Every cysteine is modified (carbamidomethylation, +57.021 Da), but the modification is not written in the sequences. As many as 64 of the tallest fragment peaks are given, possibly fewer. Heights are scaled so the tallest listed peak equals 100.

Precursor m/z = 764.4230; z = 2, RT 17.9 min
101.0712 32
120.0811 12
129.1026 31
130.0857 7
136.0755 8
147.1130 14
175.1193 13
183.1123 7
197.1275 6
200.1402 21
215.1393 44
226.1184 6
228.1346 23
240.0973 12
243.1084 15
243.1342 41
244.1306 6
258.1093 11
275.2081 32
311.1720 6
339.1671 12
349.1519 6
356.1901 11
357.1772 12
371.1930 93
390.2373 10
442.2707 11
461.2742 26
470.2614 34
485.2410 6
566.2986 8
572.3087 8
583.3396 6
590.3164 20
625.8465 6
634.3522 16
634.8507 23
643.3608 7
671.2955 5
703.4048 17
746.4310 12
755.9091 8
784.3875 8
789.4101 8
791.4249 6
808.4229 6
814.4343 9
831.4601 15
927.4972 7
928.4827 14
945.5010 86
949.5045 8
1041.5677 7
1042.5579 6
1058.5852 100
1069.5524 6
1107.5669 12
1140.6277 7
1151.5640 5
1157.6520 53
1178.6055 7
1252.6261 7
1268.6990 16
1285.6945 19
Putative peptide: LEQVINQLEADKK - 99%
Chemical formula: C66H114N18O23
Intensity explained: 81%
Bond coverage: 11 of 12
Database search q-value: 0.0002
Protein match: Uncharacterized protein (VC_1492, Q9KRZ1)
Taxon: Vibrio cholerae
Neutral mass: 1526.831 Da
Order not fixed by the main ion series: L1-E2
Assignments:
ion	m/z
y1	147.11
y2	275.21
y3	390.24
y4	461.27
y5	590.32
y6	703.40
y7	831.46
y8	945.50
y9	1058.59
y10	1157.65
y11²⁺	643.36
b2	243.13
b3	371.19
b4	470.26
b5	583.34
y1-H2O	129.10
y1-NH3	130.09
y5-H2O	572.31
y7-NH3	814.43
y8-H2O	927.50
y8-NH3	928.48
y9-NH3	1041.57
y10-NH3	1140.63
y11-NH3	1268.70
y11-H2O²⁺	634.35
y11-NH3²⁺	634.85
b7-NH3	808.42
a2	215.14
parent-NH3²⁺	755.91
int(QV-CO)	200.14
int(QV)	228.13
int(EQ-H2O)	240.10
int(NQ)	243.11
int(DK)	244.13
int(EQ)	258.11
int(EQV-H2O)	339.17
int(EQV)	357.18
immonium Q	101.07

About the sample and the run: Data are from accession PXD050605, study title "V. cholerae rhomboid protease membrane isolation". The sample originates from Vibrio cholerae O1 biovar El Tor str. N16961. The sample: strain: N16961; material: membrane fraction; fraction: gel band 10. The digesting enzyme was trypsin. Spectra from Orbitrap Fusion Lumos.